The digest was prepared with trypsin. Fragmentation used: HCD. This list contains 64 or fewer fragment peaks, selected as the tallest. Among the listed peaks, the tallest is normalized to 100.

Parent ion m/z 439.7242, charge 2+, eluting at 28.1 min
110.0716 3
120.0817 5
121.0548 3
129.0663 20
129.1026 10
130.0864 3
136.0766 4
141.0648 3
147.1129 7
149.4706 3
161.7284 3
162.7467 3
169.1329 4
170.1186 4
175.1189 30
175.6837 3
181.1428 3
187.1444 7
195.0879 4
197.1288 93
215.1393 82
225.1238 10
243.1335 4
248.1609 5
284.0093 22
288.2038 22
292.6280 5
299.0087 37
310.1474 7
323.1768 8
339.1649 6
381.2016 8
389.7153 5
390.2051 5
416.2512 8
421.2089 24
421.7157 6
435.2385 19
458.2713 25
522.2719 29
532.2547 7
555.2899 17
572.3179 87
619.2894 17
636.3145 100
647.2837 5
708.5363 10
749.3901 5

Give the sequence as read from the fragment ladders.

Precursor m/z 439.7242 at 2+ works out to 877.434 Da neutral mass.

y series, C-terminal residue first, counted from water plus a proton (19.018):
y1 175.1189: +156.1011 = R
y2 288.2038: +113.0849 = L/I
y3 435.2385: +147.0347 = M(+15.99)
y4 522.2719: +87.0334 = S
y5 636.3145: +114.0426 = N
y6 749.3901: +113.0756 = L/I
Last y -> MH+ (whole peptide): 129.05 = E

Match = EINSM(ox)IR, mass (calc.) = 877.433 Da. The masses do not tell L from I, so that choice is not read from the ladders.

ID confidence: 0.99
Interpreted peaks:
y1 175.1189
a2 215.1393
b2-H2O 225.1238
b2 243.1335
y2 288.2038
y5-NH3^2 310.1474
b3-H2O 339.1649
y3 435.2385
y4-CH4SO 458.2713
y4 522.2719
y5-CH4SO 572.3179
y5-NH3 619.2894
y5 636.3145
y6 749.3901